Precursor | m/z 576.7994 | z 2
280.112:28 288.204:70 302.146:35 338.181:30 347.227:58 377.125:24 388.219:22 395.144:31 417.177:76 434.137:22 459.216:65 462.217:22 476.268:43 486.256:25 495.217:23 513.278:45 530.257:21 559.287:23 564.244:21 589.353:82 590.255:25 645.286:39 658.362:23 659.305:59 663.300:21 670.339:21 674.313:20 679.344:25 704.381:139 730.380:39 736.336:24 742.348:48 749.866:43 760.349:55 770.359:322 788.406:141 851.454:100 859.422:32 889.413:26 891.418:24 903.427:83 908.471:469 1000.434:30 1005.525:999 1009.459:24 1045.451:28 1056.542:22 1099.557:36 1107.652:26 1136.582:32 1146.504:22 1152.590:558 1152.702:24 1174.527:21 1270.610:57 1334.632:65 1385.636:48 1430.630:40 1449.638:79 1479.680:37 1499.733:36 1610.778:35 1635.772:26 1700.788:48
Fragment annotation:
* 1005.53 = y9
* 1152.59 = parent
* 908.47 = y8
* 704.38 = y6
* 851.45 = y7
* 589.35 = y5
* 417.18 = int PGFD
* 659.31 = int PGFDLE
* 347.23 = y3
* 476.27 = y4
* 302.15 = b3
* 889.41 = b8-H2O
* 564.24 = b5
* 530.26 = int PGFDL
Shortlist:
#1 FPGFDLETVK [0.99]
PTMs: none
Elemental formula: C55H81N11O16
Theoretical neutral mass: 1151.5863 Da
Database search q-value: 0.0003
From protein: Asparagine synthetase [glutamine-hydrolyzing] (Asns, Q61024)
Position in protein: 223-232
Species: Mus musculus
Cleavage: one end was not made by the enzyme
Residues whose order the peaks leave open: T8-K10

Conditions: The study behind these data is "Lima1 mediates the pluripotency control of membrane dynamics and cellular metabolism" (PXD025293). The sample is from Mus musculus. Recorded for this sample: treatment: proximity-dependent biotinylation of Lima1 interactors; extract: anti-biotin antibody enrichment of biotinylated peptides. Peptides were produced with trypsin as the protease. Recorded on timsTOF Pro. Charge deconvolution was applied to those fragments whose charge was readable.